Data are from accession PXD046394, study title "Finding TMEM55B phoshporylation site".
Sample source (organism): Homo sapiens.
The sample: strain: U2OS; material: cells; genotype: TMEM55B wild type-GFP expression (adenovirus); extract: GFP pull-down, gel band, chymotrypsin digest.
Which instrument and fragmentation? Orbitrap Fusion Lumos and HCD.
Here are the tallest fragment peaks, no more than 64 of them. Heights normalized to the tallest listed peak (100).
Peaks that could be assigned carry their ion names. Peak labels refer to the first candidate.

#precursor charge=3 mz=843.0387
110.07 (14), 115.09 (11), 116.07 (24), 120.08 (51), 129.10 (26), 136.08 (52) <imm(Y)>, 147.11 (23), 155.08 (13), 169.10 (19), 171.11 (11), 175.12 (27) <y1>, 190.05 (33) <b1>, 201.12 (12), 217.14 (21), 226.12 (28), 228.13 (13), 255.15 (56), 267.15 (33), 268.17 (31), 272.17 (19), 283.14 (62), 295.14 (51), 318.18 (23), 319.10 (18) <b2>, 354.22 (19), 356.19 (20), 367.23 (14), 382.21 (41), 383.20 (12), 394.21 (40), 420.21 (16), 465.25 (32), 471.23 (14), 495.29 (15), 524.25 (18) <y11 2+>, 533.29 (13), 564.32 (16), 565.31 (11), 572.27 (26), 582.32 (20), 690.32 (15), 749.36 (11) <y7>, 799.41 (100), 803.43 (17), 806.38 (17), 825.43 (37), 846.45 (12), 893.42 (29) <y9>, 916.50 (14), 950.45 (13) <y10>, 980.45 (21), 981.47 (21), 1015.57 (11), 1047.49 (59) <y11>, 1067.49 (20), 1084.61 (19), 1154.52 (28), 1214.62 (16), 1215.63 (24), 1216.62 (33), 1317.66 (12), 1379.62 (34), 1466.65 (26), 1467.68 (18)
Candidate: [+42.0106]-M[+15.9949]ELEDGVVYQEEPGGSGAVMSER
P(correct): 90%
Mods: acetylation on the N-terminus and oxidation on M1
Intensity explained: 16%
Cleavages seen: 7 of 22
Species: Homo sapiens
Measured neutral mass: 2526.094 Da
Probably co-isolated: FFVAVPGQVISPQSSSSGTDLTGDK (3+, m/z 842.09): 147.11 = y1 | 295.14 = b2 | 394.21 = b3 | 420.21 = y4 | 465.25 = b4 | 564.32 = b5 | 980.45 = y10 | 1067.49 = y11 | 1154.52 = y12